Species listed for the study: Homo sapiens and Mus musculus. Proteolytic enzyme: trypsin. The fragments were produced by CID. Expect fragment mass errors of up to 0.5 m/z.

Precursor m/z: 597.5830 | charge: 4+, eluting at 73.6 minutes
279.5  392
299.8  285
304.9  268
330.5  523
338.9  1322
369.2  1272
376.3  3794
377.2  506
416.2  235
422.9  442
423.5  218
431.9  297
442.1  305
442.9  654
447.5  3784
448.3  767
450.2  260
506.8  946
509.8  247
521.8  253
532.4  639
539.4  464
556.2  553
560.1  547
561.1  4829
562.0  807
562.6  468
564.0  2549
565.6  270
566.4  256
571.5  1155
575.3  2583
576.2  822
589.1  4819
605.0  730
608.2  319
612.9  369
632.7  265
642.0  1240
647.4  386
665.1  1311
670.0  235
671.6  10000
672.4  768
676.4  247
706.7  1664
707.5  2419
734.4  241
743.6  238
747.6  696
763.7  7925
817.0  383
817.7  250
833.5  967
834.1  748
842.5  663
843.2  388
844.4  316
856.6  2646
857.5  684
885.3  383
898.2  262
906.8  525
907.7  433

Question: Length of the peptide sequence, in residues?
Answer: 16 residues long.

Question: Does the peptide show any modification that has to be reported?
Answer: Yes: a TMT 6/10/11-plex tag on the N-terminus and a TMT 6/10/11-plex tag on K16.

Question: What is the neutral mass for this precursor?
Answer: The value is 2386.303 Da, the product of (m/z − 1.00728) and 4.

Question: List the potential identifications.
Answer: {"(+229.16)-IQHEFQETVALWTQAK(+229.16)": 0.99}

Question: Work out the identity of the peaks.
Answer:
| m/z | ion |
|---|---|
| 671.6 | b9^2 |
| 763.7 | b11^2 |
| 376.3 | y1 |
| 447.5 | y2 |
| 856.6 | b12^2 |
| 575.3 | y3 |
| 706.7 | b10^2 |
| 338.9 | y4^2 |
| 369.2 | b4^2 |
| 571.5 | b7^2 |
| 506.8 | b6^2 |
| 576.2 | y3+i |
| 377.2 | y1+i |
| 676.4 | y4 |

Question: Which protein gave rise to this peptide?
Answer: Ectopic P granules protein 5 homolog (Epg5, Q80TA9, Mus musculus), residues 1448 to 1463.

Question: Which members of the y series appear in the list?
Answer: y1, y2, y3 and y4.

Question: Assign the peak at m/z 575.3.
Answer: m/z 575.3: y3, the last 3 residues (QAK), charge 1+.

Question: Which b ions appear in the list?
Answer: b4, b6, b7, b9, b10, b11 and b12.